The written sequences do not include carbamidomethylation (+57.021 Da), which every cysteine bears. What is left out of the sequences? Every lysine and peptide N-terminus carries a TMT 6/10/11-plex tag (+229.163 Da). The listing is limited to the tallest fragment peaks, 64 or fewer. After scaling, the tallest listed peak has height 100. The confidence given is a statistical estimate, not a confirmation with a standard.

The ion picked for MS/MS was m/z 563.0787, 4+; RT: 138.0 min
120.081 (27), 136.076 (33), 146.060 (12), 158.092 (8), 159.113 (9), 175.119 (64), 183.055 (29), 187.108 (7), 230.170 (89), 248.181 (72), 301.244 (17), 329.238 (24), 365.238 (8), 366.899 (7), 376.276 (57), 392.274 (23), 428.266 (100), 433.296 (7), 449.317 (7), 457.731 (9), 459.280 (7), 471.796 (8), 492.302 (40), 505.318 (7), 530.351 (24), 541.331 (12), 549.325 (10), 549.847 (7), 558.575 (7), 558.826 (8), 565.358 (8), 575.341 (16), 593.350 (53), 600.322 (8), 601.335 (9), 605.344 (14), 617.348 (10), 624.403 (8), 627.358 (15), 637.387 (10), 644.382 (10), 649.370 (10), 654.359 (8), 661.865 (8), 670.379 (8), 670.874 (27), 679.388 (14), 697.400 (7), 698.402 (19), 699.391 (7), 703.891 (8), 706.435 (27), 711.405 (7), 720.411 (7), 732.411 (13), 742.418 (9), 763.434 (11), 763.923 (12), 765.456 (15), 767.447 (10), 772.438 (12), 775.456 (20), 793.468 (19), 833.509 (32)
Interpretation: VYTLSVSGDRLIVGTAGRR (firm)
Modified residues: only the fixed ones
Chemical formula: C95[13C]4H170N29[15N]O29
Theoretical neutral mass: 2248.2855 Da
Mass error: +0.1 ppm
Share of listed intensity explained: 54%
Cleavages seen: 12 of 18
Source protein: Mitotic checkpoint protein BUB3 (BUB3, O43684)
Protein positions: 140-158
Taxon: Homo sapiens
Observed mass: 2248.286 Da
Stretches of unproven order: S7-D9, G14-T15, A16-R18
Explained peaks:
120.081 27 unassigned
136.076 33 imm Y
146.060 12 unassigned
158.092 8 y1-17
159.113 9 internal SV-28
175.119 64 y1
183.055 29 unassigned
187.108 7 internal SV
230.170 89 intact tag
248.181 72 unassigned
301.244 17 a1
329.238 24 b1
365.238 8 unassigned
366.899 7 y10^3
376.276 57 unassigned
392.274 23 unassigned
428.266 100 unassigned
433.296 7 unassigned
449.317 7 unassigned
457.731 9 unassigned
459.280 7 y4
471.796 8 y9^2
492.302 40 b2
505.318 7 unassigned
530.351 24 unassigned
541.331 12 y10-17^2
549.325 10 unassigned
549.847 7 y10^2
558.575 7 precursor-18^4
558.826 8 precursor-17^4
565.358 8 a3
575.341 16 b3-18
593.350 53 b3
600.322 8 y6-17
601.335 9 unassigned
605.344 14 unassigned
617.348 10 y6
624.403 8 unassigned
627.358 15 y12-17^2
637.387 10 unassigned
644.382 10 unassigned
649.370 10 unassigned
654.359 8 b10^2
661.865 8 unassigned
670.379 8 y13-18^2
670.874 27 y13-17^2
679.388 14 y13^2
697.400 7 unassigned
698.402 19 y7-18
699.391 7 y7-17
703.891 8 unassigned
706.435 27 b4
711.405 7 unassigned
720.411 7 y14-17^2
732.411 13 unassigned
742.418 9 unassigned
763.434 11 y15-18^2
763.923 12 y15-17^2
765.456 15 unassigned
767.447 10 b12^2
772.438 12 y15^2
775.456 20 b5-18
793.468 19 b5
833.509 32 unassigned

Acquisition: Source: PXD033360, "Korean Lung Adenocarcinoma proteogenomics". Species of origin: Homo sapiens. Sample conditions: material: lung tissue; clinical group: never-smoker lung adenocarcinoma without EGFR or ALK alteration; extract: tryptic peptides, high-pH reversed-phase fraction, global proteome; fraction: 19. Proteins were digested with trypsin. Setup: Q Exactive, HCD.